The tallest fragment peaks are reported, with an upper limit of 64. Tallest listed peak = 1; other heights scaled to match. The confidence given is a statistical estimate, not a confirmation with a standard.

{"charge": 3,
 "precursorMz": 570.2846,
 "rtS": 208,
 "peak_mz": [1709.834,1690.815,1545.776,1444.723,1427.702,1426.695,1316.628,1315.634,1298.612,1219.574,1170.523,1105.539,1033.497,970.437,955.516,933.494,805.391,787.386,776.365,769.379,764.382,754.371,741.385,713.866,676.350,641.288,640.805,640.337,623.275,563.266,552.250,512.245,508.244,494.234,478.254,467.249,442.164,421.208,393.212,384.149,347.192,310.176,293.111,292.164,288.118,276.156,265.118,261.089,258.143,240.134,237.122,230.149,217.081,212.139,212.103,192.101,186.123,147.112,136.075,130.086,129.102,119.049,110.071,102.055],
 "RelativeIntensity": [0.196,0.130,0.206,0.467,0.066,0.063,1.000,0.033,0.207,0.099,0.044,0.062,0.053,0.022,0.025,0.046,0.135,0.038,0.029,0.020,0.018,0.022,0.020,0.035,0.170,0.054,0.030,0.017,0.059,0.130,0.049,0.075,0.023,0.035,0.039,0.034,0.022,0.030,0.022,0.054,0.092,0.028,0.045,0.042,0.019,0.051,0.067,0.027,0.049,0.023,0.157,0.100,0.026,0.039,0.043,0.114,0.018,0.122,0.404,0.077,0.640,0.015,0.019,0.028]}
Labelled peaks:
147.112	y1
276.156	y2
347.192	y3
563.266	y5
676.350	y6
805.391	y7
933.494	y8
467.249	y8++
1105.539	y10
1219.574	y11
1316.628	y12
1444.723	y13
1545.776	y14
265.118	b2
393.212	b3
1033.497	b9
129.102	y1-H2O
130.086	y1-NH3
258.143	y2-H2O
787.386	y7-H2O
1298.612	y12-H2O
1427.702	y13-NH3
713.866	y13-H2O++
764.382	y14-H2O++
508.244	b9-H2O++
237.122	a2
212.103	PN internal
212.139	TK-H2O internal
217.081	SE internal
230.149	TK internal
288.118	SEA internal
384.149	PNGD internal
512.245	PNGDK internal
641.288	PNGDKE internal
102.055	E immonium
136.075	Y immonium
First choice: YTKPNGDKELSEAEK
Confidence in the match: very strong
Modified residues: none; Elemental formula: C73H117N19O28; Calculated monoisotopic mass: 1707.8315 Da; Matched intensity: 80%; Bond coverage: 12 of 14; Precursor neutral mass: 1707.832 Da; Residues whose order the peaks leave open: G6-D7, S11-E12

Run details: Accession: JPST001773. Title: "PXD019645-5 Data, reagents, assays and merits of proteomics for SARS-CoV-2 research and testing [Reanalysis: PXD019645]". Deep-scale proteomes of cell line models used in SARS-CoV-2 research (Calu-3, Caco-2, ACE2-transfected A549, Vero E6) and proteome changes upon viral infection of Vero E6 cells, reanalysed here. The digesting enzyme was trypsin. MS/MS acquired on Orbitrap Fusion Lumos.